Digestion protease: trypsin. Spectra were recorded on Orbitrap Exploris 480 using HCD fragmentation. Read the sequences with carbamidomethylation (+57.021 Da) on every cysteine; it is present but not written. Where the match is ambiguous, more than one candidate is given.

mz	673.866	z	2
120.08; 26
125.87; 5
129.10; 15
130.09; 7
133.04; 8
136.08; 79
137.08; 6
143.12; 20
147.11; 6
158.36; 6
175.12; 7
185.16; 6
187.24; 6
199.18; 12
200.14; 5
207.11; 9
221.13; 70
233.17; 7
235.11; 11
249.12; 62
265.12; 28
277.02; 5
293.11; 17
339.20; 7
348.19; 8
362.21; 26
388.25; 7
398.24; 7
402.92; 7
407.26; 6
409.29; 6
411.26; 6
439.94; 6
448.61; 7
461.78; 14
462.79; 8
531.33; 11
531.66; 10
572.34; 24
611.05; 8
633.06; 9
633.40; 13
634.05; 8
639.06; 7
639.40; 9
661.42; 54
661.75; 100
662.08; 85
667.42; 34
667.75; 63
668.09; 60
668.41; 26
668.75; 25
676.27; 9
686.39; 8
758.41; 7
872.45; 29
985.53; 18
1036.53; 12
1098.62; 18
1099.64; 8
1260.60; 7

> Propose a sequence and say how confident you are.
TFLIDANPLQSK
Est. probability: 99%

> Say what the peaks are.
immonium F = 120.08; y1-H2O = 129.10; y1-NH3 = 130.09; y1 = 147.11; a2 = 221.13; b2 = 249.12; int. PLQ = 339.20; b3 = 362.21; y5 = 572.34; y6 = 686.39; b8 = 872.45; b9 = 985.53; y10 = 1098.62

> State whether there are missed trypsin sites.
No missed sites.